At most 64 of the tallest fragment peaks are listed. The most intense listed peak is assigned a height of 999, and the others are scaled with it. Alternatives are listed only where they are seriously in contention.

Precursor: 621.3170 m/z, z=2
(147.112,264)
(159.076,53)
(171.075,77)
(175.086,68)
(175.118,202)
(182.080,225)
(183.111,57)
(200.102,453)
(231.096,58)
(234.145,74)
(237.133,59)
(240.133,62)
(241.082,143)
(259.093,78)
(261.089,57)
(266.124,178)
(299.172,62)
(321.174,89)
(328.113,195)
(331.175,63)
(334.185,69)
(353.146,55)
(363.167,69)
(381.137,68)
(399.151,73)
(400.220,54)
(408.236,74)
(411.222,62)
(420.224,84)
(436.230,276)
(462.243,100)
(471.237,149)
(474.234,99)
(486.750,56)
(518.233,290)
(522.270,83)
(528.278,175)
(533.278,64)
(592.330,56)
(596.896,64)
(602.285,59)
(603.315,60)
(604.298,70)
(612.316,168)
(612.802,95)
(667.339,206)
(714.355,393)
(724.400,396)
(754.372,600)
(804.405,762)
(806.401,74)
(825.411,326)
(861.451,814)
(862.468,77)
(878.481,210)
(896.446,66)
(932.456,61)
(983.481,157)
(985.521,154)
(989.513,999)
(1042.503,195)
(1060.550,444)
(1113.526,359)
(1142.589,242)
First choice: KAEAQPVHQAY (almost certain)
Modified residues: none
Molecular formula: C55H84N16O17
Theoretical neutral mass: 1240.6200 Da
Explained intensity: 53%
Bonds covered: 8 of 10
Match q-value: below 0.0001
Protein match: Zinc finger protein 148 (ZNF148, Q9UQR1)
Neutral mass: 1240.619 Da
Fragment assignments: 182.080 (y1+); 518.233 (y4+); 714.355 (y6+); 1042.503 (y9+); 1113.526 (y10+); 400.220 (b4+); 528.278 (b5+); 724.400 (b7+); 861.451 (b8+); 989.513 (b9+); 1060.550 (b10+); 363.167 (y3-H2O+); 183.111 (b2-NH3+); 486.750 (b9-NH3++); 522.270 (b10-NH3++); 612.316 (parent-H2O++); 612.802 (parent-NH3++); 200.102 (internal-AQ); 237.133 (internal-VH); 266.124 (internal-HQ); 334.185 (internal-PVH); 436.230 (internal-VHQA); 462.243 (internal-QPVH); 533.278 (internal-PVHQA)

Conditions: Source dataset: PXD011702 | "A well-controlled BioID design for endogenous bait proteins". The specimen is from Homo sapiens. HCT116 cells, doxorubicin 1 µM and biotin 50 µM for 24 h, RIPA lysis, streptavidin bead enrichment of biotinylated proteins, on-bead trypsin digestion, label-free LC-MS/MS on Q Exactive (HCD). Conditions of this sample: strain: HCT116; material: cells; treatment: doxorubicin and biotin; dose: doxorubicin 1 µM; biotin 50 µM; time: 24 h; medium: McCoy's 5A with dialyzed FBS; extract: streptavidin enrichment of biotinylated proteins. The sample was digested using trypsin. Recorded on Q Exactive. Processing: isotope clusters collapsed and converted to charge 1; other peaks left as measured.